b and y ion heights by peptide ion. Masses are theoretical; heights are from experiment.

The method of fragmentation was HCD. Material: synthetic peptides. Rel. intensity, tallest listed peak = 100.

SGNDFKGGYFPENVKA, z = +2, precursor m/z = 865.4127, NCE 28
<mz>218.150</mz><i>77</i> (y2)
<mz>317.218</mz><i>15</i> (y3)
<mz>374.131</mz><i>46</i> (b4)
<mz>431.261</mz><i>15</i> (y4)
<mz>521.199</mz><i>31</i> (b5)
<mz>605.317</mz><i>8</i> (y11^2)
<mz>649.294</mz><i>15</i> (b6)
<mz>650.286</mz><i>15</i> (b12^2)
<mz>657.357</mz><i>92</i> (y6)
<mz>678.851</mz><i>23</i> (y12^2)
<mz>706.315</mz><i>15</i> (b7)
<mz>707.307</mz><i>23</i> (b13^2)
<mz>756.841</mz><i>31</i> (b14^2)
<mz>763.337</mz><i>8</i> (b8)
<mz>793.386</mz><i>8</i> (y14^2)
<mz>804.425</mz><i>31</i> (y7)
<mz>926.400</mz><i>31</i> (b9)
<mz>1024.510</mz><i>15</i> (y9)
<mz>1073.469</mz><i>100</i> (b10)
<mz>1081.531</mz><i>77</i> (y10)
<mz>1209.626</mz><i>31</i> (y11)
<mz>1299.564</mz><i>15</i> (b12)
<mz>1356.695</mz><i>8</i> (y12)
<mz>1413.607</mz><i>23</i> (b13)
<mz>1512.675</mz><i>31</i> (b14)

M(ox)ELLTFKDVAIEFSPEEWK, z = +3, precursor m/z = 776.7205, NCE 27
<mz>147.113</mz><i>5</i> (y1)
<mz>277.085</mz><i>42</i> (b2)
<mz>333.192</mz><i>25</i> (y2)
<mz>344.669</mz><i>15</i> (y5^2)
<mz>388.185</mz><i>5</i> (y6^2)
<mz>390.169</mz><i>62</i> (b3)
<mz>461.719</mz><i>3</i> (y7^2)
<mz>462.235</mz><i>8</i> (y3)
<mz>497.749</mz><i>15</i> (b8^2)
<mz>503.253</mz><i>16</i> (b4)
<mz>547.284</mz><i>9</i> (b9^2)
<mz>582.802</mz><i>20</i> (b10^2)
<mz>604.301</mz><i>10</i> (b5)
<mz>639.344</mz><i>8</i> (b11^2)
<mz>667.835</mz><i>2</i> (y11^2)
<mz>688.330</mz><i>76</i> (y5)
<mz>703.865</mz><i>9</i> (b12^2)
<mz>751.370</mz><i>10</i> (b6)
<mz>775.362</mz><i>66</i> (y6)
<mz>777.400</mz><i>12</i> (b13^2)
<mz>789.396</mz><i>6</i> (y13^2)
<mz>820.916</mz><i>2</i> (b14^2)
<mz>862.930</mz><i>8</i> (y14^2)
<mz>879.464</mz><i>2</i> (b7)
<mz>913.454</mz><i>18</i> (y15^2)
<mz>922.430</mz><i>100</i> (y7)
<mz>969.996</mz><i>25</i> (y16^2)
<mz>994.491</mz><i>12</i> (b8)
<mz>1026.538</mz><i>17</i> (y17^2)
<mz>1051.473</mz><i>90</i> (y8)
<mz>1091.059</mz><i>4</i> (y18^2)
<mz>1093.560</mz><i>12</i> (b9)
<mz>1164.597</mz><i>89</i> (b10)
<mz>1235.594</mz><i>23</i> (y10)
<mz>1277.681</mz><i>10</i> (b11)
<mz>1334.663</mz><i>3</i> (y11)
<mz>1406.724</mz><i>7</i> (b12)
<mz>1449.690</mz><i>4</i> (y12)

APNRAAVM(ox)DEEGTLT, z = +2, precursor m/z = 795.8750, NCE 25
<mz>120.066</mz><i>1</i> (y1)
<mz>233.150</mz><i>29</i> (y2)
<mz>334.197</mz><i>3</i> (y3)
<mz>391.219</mz><i>4</i> (y4)
<mz>439.241</mz><i>9</i> (b4)
<mz>471.727</mz><i>7</i> (b9^2)
<mz>510.278</mz><i>9</i> (b5)
<mz>520.261</mz><i>4</i> (y5)
<mz>536.248</mz><i>10</i> (b10^2)
<mz>581.315</mz><i>17</i> (b6)
<mz>600.769</mz><i>29</i> (b11^2)
<mz>629.280</mz><i>25</i> (b12^2)
<mz>649.304</mz><i>3</i> (y6)
<mz>679.804</mz><i>100</i> (b13^2)
<mz>680.384</mz><i>17</i> (b7)
<mz>736.346</mz><i>62</i> (b14^2)
<mz>760.357</mz><i>6</i> (y14^2)
<mz>827.419</mz><i>19</i> (b8)
<mz>911.366</mz><i>6</i> (y8)
<mz>942.446</mz><i>14</i> (b9)
<mz>1010.435</mz><i>3</i> (y9)
<mz>1071.489</mz><i>17</i> (b10)
<mz>1200.531</mz><i>25</i> (b11)
<mz>1257.553</mz><i>14</i> (b12)
<mz>1358.600</mz><i>28</i> (b13)
<mz>1471.685</mz><i>1</i> (b14)